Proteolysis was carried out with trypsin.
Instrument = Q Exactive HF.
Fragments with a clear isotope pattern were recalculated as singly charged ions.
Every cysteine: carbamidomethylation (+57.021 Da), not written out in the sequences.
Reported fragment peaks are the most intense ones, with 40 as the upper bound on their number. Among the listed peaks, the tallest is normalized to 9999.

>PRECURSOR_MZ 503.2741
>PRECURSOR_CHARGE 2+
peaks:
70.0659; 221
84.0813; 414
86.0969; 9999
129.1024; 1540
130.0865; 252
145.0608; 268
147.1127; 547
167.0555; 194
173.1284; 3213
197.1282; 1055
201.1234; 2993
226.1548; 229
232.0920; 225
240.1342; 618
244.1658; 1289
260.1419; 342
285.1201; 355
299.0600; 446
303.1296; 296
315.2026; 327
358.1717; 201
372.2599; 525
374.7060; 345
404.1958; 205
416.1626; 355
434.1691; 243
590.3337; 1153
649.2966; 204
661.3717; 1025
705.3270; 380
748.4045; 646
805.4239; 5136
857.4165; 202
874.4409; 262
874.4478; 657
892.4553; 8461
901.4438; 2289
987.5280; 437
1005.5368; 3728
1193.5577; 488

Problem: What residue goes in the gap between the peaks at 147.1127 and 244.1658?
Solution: Taking the difference yields 97.0531, in agreement with proline (P), residue mass 97.0528.

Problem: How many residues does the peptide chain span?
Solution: Residues: 10.

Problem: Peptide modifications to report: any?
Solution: No.

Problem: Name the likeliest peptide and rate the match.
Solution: ISGSASMKPK (firm)

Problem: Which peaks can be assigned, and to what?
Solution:
70.0659 P immonium
84.0813 K-NH3 immonium
86.0969 L/I immonium
129.1024 y(1)-H2O
130.0865 y(1)-NH3
145.0608 int SG
147.1127 y(1)
173.1284 a(2)
201.1234 b(2)
226.1548 y(2)-H2O
232.0920 int SGS
240.1342 b(3)-H2O
244.1658 y(2)
260.1419 int MK
303.1296 int SGSA
372.2599 y(3)
374.7060 y(7)++
590.3337 y(5)
661.3717 y(6)
748.4045 y(7)
805.4239 y(8)
874.4478 y(9)-H2O
892.4553 y(9)
1005.5368 prec

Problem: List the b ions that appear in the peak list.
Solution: b2.

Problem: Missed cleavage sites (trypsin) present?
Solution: Missed sites: 0.